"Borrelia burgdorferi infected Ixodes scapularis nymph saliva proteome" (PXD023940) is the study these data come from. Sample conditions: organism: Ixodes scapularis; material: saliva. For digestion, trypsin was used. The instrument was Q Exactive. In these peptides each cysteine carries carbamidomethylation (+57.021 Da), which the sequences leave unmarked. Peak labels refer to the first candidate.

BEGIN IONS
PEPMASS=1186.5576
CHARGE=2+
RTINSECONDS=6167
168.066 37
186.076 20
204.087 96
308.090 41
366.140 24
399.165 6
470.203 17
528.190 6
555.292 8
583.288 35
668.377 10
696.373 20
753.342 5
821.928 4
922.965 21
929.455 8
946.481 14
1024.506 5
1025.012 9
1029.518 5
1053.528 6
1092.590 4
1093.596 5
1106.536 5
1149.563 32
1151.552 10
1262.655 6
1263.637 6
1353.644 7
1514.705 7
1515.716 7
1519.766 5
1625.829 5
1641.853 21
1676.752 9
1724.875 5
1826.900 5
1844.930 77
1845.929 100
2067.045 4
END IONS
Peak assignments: 1845.929 [Y1 13C], 204.087 [HexNAc oxonium], 1844.930 [Y1], 168.066 [HexNAc-2H2O oxonium], 583.288 [b5], 366.140 [HexHexNAc oxonium], 1641.853 [Y0], 922.965 [Y1^2], 696.373 [b6], 186.076 [HexNAc-H2O oxonium], 470.203 [internal PDWA], 946.481 [y8], 668.377 [a6], 1025.012 [Y2^2 13C], 555.292 [a5], 929.455 [y8-17], 528.190 [Hex2HexNAc oxonium], 399.165 [internal PDW], 1024.506 [Y2^2], 1093.596 [b9 13C], 1092.590 [b9]
Rank 1: IPDWALPLWGN(+730.26)MTK, probability 90%
Precursor error: -0.9 ppm
Neutral mass: 2371.101 Da